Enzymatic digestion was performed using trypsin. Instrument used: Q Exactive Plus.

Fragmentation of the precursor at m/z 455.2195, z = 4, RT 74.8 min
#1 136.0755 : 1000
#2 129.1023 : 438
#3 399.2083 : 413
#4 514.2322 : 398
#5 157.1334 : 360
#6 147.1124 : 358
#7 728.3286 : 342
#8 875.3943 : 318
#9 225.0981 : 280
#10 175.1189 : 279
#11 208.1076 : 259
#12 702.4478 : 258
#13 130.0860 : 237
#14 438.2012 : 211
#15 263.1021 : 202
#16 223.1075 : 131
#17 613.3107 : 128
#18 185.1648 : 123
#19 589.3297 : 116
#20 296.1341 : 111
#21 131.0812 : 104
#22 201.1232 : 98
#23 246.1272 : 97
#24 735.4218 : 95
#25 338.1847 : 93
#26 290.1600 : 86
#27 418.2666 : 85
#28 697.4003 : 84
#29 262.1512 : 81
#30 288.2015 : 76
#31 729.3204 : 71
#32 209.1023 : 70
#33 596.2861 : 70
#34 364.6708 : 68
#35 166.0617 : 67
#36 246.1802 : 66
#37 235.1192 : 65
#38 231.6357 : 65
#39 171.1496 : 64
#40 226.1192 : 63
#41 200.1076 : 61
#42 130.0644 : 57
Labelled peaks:
175.1189  y1 +R
262.1512  y2 +S
399.2083  y3 +H
200.1076  y3^2
514.2322  y4 +D
613.3107  y5 +V
728.3286  y6 +D
364.6708  y6^2
875.3943  y7 +F
438.2012  y7^2
596.2861  y5-17
338.1847  b7-18^2
157.1334  a2
201.1232  int. LS
209.1023  int. HA
225.0981  int. SH
263.1021  int. FD
296.1341  int. SHA
136.0755  imm. Y
Hits: {"ALSHAVNSYFDVDHSR": "good"}
Modified residues: none | Molecular formula: C79H116N24O26 | Theoretical neutral mass: 1816.8493 Da | Neutral mass: 1816.849 Da | Termini: one end was not made by the enzyme